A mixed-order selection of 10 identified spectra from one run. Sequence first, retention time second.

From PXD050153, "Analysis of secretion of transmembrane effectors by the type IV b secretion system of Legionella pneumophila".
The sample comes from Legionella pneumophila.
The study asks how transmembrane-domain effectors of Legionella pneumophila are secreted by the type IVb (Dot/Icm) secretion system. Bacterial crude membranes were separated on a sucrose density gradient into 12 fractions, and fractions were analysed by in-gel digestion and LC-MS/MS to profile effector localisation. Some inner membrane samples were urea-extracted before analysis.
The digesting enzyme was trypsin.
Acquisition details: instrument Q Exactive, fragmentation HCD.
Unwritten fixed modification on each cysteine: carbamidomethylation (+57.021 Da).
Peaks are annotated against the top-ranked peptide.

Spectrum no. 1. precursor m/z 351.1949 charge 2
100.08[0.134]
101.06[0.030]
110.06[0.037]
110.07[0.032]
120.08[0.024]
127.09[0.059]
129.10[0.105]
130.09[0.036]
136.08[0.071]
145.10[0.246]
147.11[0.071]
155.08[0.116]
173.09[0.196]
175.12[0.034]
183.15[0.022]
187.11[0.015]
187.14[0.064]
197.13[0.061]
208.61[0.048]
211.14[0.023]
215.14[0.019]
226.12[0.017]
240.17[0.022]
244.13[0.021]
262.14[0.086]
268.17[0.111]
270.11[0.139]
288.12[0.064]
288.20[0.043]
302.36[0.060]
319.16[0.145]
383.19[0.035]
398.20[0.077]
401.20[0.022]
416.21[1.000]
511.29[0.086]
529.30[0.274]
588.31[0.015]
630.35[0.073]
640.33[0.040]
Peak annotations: 129.10 is y1-H2O | 130.09 is y1-NH3 | 145.10 is a2 | 147.11 is y1 | 155.08 is b2-H2O | 173.09 is b2 | 183.15 is internal-LP-CO | 187.14 is internal-TL-CO | 197.13 is internal-TL-H2O | 208.61 is y4++ | 211.14 is internal-LP | 215.14 is internal-TL | 244.13 is y2-H2O | 262.14 is y2 | 268.17 is b3-H2O | 270.11 is internal-PGD | 319.16 is y3 | 383.19 is internal-LPGD | 398.20 is y4-H2O | 416.21 is y4 | 511.29 is y5-H2O | 529.30 is y5 | 630.35 is y6
Peptide: ATLPGDK
Match probability: 99%
Other contenders: none
RT (min): 9.9

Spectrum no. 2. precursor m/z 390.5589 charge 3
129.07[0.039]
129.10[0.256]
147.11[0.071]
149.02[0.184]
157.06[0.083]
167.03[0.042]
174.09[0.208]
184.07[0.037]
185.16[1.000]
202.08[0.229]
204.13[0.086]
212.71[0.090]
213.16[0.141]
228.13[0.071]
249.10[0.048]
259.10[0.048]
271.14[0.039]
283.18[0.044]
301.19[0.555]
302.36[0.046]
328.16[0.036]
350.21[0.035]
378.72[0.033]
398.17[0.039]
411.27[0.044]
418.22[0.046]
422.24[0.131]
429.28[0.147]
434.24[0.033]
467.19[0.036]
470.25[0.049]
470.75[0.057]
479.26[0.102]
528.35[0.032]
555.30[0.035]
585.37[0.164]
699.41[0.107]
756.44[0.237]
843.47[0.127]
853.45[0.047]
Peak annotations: 129.10 is y1-H2O | 147.11 is y1 | 174.09 is internal-NS-CO | 184.07 is internal-NS-H2O | 185.16 is a2 | 202.08 is internal-NS | 204.13 is y2 | 213.16 is b2 | 228.13 is internal-IN | 259.10 is internal-NSG | 271.14 is internal-NGV | 283.18 is y3-H2O | 301.19 is y3 | 328.16 is internal-GNGV | 350.21 is y7++ | 378.72 is y8++ | 411.27 is y4-H2O | 422.24 is y9++ | 429.28 is y4 | 470.25 is y10-H2O++ | 470.75 is y10-NH3++ | 479.26 is y10++ | 528.35 is y5 | 585.37 is y6 | 699.41 is y7 | 756.44 is y8 | 843.47 is y9
Peptide: VINSGNGVKPGK
Match probability: 99%
Other contenders: none
RT (min): 8.0

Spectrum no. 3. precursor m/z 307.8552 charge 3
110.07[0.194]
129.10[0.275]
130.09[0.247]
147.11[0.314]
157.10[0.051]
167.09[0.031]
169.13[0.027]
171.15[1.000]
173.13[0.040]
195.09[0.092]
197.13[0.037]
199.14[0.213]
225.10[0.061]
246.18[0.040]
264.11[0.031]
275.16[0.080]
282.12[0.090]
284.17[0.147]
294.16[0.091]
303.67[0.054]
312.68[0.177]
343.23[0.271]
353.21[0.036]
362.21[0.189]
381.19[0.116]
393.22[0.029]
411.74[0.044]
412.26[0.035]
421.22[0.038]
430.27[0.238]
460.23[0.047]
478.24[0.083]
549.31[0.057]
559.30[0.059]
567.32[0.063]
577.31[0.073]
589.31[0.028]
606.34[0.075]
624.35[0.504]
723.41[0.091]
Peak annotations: 110.07 is imm(H) | 129.10 is y1-H2O | 130.09 is y1-NH3 | 147.11 is y1 | 157.10 is internal-VG | 167.09 is internal-GH-CO | 169.13 is internal-PV-CO | 171.15 is a2 | 195.09 is internal-GH | 197.13 is internal-PV | 199.14 is b2 | 225.10 is internal-HS | 246.18 is y2 | 264.11 is internal-GHS-H2O | 275.16 is y5-H2O++ | 282.12 is internal-GHS | 284.17 is y5++ | 294.16 is internal-VGH | 303.67 is y6-H2O++ | 312.68 is y6++ | 343.23 is y3 | 353.21 is y7-H2O++ | 362.21 is y7++ | 381.19 is internal-VGHS | 393.22 is internal-VVGH | 411.74 is y8++ | 412.26 is y4-H2O | 421.22 is internal-HSPV | 430.27 is y4 | 549.31 is y5-H2O | 567.32 is y5 | 606.34 is y6-H2O | 624.35 is y6 | 723.41 is y7
Peptide: VVVGHSPVK
Match probability: 99%
Other contenders: none
RT (min): 9.6

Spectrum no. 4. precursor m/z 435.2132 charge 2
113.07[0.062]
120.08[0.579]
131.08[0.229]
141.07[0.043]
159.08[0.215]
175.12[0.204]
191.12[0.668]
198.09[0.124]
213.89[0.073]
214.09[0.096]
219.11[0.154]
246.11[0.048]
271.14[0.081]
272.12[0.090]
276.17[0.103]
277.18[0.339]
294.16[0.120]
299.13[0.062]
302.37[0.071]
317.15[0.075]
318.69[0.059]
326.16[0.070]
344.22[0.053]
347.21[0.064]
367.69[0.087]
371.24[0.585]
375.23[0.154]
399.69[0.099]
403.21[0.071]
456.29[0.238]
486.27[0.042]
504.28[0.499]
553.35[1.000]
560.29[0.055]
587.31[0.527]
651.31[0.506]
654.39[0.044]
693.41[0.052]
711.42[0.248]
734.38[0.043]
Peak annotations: 120.08 is imm(F) | 175.12 is y1 | 191.12 is a2 | 219.11 is b2 | 276.17 is y2 | 294.16 is y5-CH4SO++ | 326.16 is y5++ | 367.69 is y6-CH4SO++ | 375.23 is y3 | 399.69 is y6++ | 403.21 is parent-CH4SO++ | 486.27 is y4-H2O | 504.28 is y4 | 587.31 is y5-CH4SO | 651.31 is y5 | 734.38 is y6-CH4SO
Peptide: AFM(ox)EVTR
Match probability: 99%
Other contenders: none
RT (min): 12.7

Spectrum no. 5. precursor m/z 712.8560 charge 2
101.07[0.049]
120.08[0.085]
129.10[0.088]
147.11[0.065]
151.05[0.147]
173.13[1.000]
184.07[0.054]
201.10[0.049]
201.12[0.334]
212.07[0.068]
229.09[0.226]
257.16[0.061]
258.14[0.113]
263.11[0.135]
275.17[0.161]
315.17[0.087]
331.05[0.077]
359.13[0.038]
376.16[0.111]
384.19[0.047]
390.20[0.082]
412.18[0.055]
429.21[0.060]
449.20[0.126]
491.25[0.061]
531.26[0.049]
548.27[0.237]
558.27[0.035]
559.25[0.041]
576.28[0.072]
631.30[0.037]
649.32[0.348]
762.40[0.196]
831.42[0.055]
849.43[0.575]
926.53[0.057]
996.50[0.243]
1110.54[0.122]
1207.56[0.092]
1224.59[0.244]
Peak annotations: 101.07 is imm(Q) | 120.08 is imm(F) | 129.10 is y1-H2O | 147.11 is y1 | 173.13 is a2 | 201.10 is internal-NN-CO | 201.12 is b2 | 229.09 is internal-NN | 257.16 is y2-H2O | 258.14 is y2-NH3 | 275.17 is y2 | 315.17 is b3 | 376.16 is internal-NNF | 390.20 is y3 | 412.18 is b4-NH3 | 429.21 is b4 | 491.25 is y4 | 548.27 is y5 | 558.27 is b5-H2O | 559.25 is b5-NH3 | 576.28 is b5 | 631.30 is y6-H2O | 649.32 is y6 | 762.40 is y7 | 831.42 is y8-H2O | 849.43 is y8 | 996.50 is y9 | 1110.54 is y10 | 1207.56 is y11-NH3 | 1224.59 is y11
Peptide: TVNNFSLTGTDQK
Match probability: 99%
Other contenders: none
RT (min): 21.7

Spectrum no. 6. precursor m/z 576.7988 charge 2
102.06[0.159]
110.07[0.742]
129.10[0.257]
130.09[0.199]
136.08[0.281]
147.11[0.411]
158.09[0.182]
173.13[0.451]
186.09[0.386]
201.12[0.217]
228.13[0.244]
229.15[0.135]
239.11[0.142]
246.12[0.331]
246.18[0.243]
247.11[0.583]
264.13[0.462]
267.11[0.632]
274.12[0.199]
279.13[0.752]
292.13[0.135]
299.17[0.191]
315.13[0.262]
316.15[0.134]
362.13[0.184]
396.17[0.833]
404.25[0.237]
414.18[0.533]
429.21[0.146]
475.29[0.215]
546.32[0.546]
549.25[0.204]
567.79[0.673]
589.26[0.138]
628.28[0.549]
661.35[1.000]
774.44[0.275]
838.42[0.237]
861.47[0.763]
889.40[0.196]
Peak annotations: 129.10 is y1-H2O | 130.09 is y1-NH3 | 136.08 is imm(Y) | 147.11 is y1 | 173.13 is internal-SL-CO | 201.12 is internal-SL | 229.15 is y2-NH3 | 246.18 is y2 | 264.13 is a2 | 274.12 is b2-H2O | 292.13 is b2 | 316.15 is internal-SLD | 362.13 is b3-NH3 | 404.25 is y4 | 475.29 is y5 | 546.32 is y6 | 567.79 is parent-H2O++ | 589.26 is b5-H2O | 661.35 is y7 | 774.44 is y8 | 861.47 is y9 | 889.40 is b9-H2O
Peptide: QYSLDAASAVK
Match probability: 99%
Other contenders: none
RT (min): 20.5

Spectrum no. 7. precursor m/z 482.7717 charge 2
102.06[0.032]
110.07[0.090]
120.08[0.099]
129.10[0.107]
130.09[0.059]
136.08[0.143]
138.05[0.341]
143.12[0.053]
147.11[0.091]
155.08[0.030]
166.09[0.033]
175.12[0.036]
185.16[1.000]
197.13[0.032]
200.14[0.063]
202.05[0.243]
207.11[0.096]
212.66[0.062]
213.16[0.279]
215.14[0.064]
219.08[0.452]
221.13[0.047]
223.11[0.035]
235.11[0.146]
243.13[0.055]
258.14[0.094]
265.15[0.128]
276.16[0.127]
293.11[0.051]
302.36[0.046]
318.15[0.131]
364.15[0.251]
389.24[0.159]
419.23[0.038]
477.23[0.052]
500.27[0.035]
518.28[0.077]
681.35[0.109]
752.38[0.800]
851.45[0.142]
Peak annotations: 102.06 is imm(E) | 129.10 is y1-H2O | 130.09 is y1-NH3 | 136.08 is imm(Y) | 147.11 is y1 | 185.16 is a2 | 207.11 is internal-AY-CO | 213.16 is b2 | 215.14 is internal-EI-CO | 235.11 is internal-AY | 243.13 is internal-EI | 258.14 is y2-H2O | 276.16 is y2 | 293.11 is internal-YE | 364.15 is internal-AYE | 389.24 is y3 | 477.23 is internal-AYEI | 500.27 is y4-H2O | 518.28 is y4 | 681.35 is y5 | 752.38 is y6 | 851.45 is y7
Peptide: LVAYEIEK
Match probability: 99%
Other contenders: none
RT (min): 20.7

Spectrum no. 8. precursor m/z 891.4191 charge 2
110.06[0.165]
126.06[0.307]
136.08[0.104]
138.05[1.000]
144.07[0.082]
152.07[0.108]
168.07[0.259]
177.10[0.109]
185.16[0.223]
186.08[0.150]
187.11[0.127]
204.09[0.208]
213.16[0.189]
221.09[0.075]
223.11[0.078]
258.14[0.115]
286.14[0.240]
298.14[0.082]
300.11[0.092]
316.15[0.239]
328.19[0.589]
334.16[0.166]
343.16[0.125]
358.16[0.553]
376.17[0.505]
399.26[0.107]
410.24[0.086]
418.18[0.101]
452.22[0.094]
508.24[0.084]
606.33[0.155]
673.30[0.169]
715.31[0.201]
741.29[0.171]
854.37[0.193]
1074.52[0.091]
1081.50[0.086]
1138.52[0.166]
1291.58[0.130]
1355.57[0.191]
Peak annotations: 185.16 is a2 | 213.16 is b2 | 328.19 is b3 | 452.22 is y4 | 741.29 is y6 | 854.37 is y7 | 1074.52 is y11-CH4SO | 1081.50 is y10 | 1138.52 is y11 | 1291.58 is y13-CH4SO | 1355.57 is y13
Peptide: VLDVGCGGGILCESM(ox)AK
Match probability: 99%
Other contenders: none
RT (min): 29.9

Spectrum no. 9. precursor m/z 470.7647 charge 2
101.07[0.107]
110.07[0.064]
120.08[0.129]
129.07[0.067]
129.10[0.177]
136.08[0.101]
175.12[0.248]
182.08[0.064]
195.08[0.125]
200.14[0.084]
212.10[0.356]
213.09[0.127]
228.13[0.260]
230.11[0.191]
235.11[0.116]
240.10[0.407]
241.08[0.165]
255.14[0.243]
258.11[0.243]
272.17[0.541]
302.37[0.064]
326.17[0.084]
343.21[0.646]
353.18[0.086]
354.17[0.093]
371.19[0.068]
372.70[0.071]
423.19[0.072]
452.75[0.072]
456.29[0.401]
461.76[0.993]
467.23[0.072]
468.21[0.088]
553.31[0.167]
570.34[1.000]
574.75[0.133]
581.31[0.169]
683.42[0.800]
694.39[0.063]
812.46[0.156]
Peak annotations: 101.07 is a1 | 175.12 is y1 | 200.14 is internal-IN-CO | 228.13 is internal-IN | 230.11 is a2 | 240.10 is b2-H2O | 241.08 is b2-NH3 | 255.14 is y2-NH3 | 258.11 is b2 | 272.17 is y2 | 343.21 is y3 | 353.18 is b3-H2O | 354.17 is b3-NH3 | 371.19 is b3 | 456.29 is y4 | 461.76 is parent-H2O++ | 467.23 is b4-H2O | 468.21 is b4-NH3 | 553.31 is y5-NH3 | 570.34 is y5 | 683.42 is y6 | 812.46 is y7
Peptide: QEINLAPR
Match probability: 99%
Other contenders: none
RT (min): 18.1

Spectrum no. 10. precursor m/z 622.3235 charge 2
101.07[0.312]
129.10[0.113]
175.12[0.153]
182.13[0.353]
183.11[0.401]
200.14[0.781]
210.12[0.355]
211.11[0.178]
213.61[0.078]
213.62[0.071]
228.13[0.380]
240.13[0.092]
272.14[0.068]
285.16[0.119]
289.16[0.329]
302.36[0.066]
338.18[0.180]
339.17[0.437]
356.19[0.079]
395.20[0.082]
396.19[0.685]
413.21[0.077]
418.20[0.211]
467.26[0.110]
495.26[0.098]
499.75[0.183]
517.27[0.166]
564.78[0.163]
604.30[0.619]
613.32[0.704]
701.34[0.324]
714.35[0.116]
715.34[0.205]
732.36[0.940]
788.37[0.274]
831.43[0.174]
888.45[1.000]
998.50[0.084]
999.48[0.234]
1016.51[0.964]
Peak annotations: 101.07 is a1 | 175.12 is y1 | 200.14 is a2 | 210.12 is b2-H2O | 211.11 is b2-NH3 | 228.13 is b2 | 272.14 is y2-NH3 | 285.16 is internal-VQG | 289.16 is y2 | 338.18 is b3-H2O | 339.17 is b3-NH3 | 356.19 is b3 | 395.20 is b4-H2O | 396.19 is b4-NH3 | 413.21 is b4 | 418.20 is y3 | 495.26 is b5-NH3 | 499.75 is y9-H2O++ | 517.27 is y4 | 604.30 is y5 | 613.32 is parent-H2O++ | 714.35 is y6-H2O | 715.34 is y6-NH3 | 732.36 is y6 | 831.43 is y7 | 888.45 is y8 | 998.50 is y9-H2O | 999.48 is y9-NH3 | 1016.51 is y9
Peptide: QVQGVQSVENR
Match probability: 99%
Other contenders: none
RT (min): 12.3